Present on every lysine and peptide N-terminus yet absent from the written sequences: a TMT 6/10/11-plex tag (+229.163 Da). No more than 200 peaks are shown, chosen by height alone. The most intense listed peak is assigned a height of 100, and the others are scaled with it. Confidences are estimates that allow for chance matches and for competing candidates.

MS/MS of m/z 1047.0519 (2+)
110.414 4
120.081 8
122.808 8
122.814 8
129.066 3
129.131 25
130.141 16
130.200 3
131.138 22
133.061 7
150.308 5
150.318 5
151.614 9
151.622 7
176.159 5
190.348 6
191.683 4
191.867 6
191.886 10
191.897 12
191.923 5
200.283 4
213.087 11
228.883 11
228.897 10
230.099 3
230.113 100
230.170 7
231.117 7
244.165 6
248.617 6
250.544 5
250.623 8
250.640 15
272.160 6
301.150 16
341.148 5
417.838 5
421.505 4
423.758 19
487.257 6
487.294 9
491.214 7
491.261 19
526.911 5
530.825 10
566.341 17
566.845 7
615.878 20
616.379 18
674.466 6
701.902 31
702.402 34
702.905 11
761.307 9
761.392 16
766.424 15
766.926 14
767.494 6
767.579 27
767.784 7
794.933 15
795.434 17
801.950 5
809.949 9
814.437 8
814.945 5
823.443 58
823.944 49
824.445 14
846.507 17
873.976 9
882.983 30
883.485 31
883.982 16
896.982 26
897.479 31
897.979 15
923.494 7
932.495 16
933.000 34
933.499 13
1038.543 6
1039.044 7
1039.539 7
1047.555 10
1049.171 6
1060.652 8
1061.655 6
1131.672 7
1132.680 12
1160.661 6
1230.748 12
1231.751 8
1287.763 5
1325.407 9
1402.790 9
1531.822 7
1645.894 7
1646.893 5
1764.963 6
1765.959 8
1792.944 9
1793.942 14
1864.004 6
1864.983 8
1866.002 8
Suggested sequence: SKGDITAVGDEGGFAPN
Match probability: 99%
Intensity explained: 62%
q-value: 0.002
Protein match: Enolase (eno, A0A171JAF8)
Protein's organism: Lacticaseibacillus rhamnosus
Measured neutral mass: 2092.089 Da
Stretches of unproven order: S1-K2, G3-D4, I5-T6
Assigned peaks:
  133.061 y1
  230.113 y2
  301.150 y3
  674.466 b2
  846.507 b4
  1060.652 b6
  1131.672 b7
  1230.748 b8
  615.878 b8(2+)
  1287.763 b9
  1402.790 b10
  701.902 b10(2+)
  1531.822 b11
  766.424 b11(2+)
  794.933 b12(2+)
  1645.894 b13
  823.443 b13(2+)
  1792.944 b14
  896.982 b14(2+)
  1864.004 b15
  932.495 b15(2+)
  213.087 y2-17
  814.437 b13-18(2+)
  923.494 b15-18(2+)
  1764.963 a14
  1038.543 precursor-17(2+)
  272.160 int(TAV)
  120.081 imm. F
  230.170 tag ion
  129.131 tag reporter
  130.141 tag reporter
  131.138 tag reporter
  231.117 y2 M+1
  616.379 b8(2+) M+1
  702.402 b10(2+) M+1
  702.905 b10(2+) M+2
  766.926 b11(2+) M+1
  795.434 b12(2+) M+1
  814.945 b13-18(2+) M+1
  823.944 b13(2+) M+1
  824.445 b13(2+) M+2
  897.479 b14(2+) M+1
  897.979 b14(2+) M+2
  933.000 b15(2+) M+1
  933.499 b15(2+) M+2
  1039.044 precursor-17(2+) M+1
  1039.539 precursor-17(2+) M+2
  1061.655 b6 M+1
  1231.751 b8 M+1
  1646.893 b13 M+1
  1765.959 a14 M+1
  1793.942 b14 M+1

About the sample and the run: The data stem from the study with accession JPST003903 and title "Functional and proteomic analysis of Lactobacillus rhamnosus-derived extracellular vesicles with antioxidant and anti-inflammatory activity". The sample was obtained from Lacticaseibacillus rhamnosus. Sample details: strain: BS-Pro-8 (KCTC 15876BP); material: bacterial vesicles (extracellular vesicles and cell-derived vesicles, pooled); method: TMT 6-plex, nano-LC C18, Orbitrap Exploris 480; tmt channels: extracellular vesicles and cell-derived vesicles. Cleavage enzyme: trypsin. Acquired with HCD fragmentation.